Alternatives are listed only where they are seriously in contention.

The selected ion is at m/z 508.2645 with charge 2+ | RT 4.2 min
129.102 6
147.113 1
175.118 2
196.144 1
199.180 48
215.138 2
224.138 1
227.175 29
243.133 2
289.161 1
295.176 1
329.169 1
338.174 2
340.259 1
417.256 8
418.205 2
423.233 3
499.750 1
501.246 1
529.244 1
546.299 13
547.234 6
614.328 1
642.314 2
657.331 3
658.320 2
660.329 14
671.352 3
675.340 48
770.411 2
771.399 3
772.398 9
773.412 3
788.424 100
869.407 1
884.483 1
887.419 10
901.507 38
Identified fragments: y1 +R = 175.118 | y3 +YY = 501.246 | y4 +L = 614.328 | y5 +G = 671.352 | y6 +T = 772.398 | y7 +D = 887.419 | y7-18 = 869.407 | b6-18 = 660.329 | parent-17^2 = 499.750
Peptide: KDTGLYYR
Estimated confidence: strong, 90%
Mods: none
Mass error: +1.0 ppm
Explained intensity: 11%
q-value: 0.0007
Measured neutral mass: 1014.514 Da
Residues the ladder does not order: none

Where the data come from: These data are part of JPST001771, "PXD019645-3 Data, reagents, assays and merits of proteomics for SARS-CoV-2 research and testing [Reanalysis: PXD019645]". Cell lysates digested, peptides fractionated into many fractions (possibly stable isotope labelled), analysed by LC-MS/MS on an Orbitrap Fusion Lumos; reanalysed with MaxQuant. The sample: material: cells. Protease: trypsin. What were the spectra measured on? Orbitrap Fusion Lumos.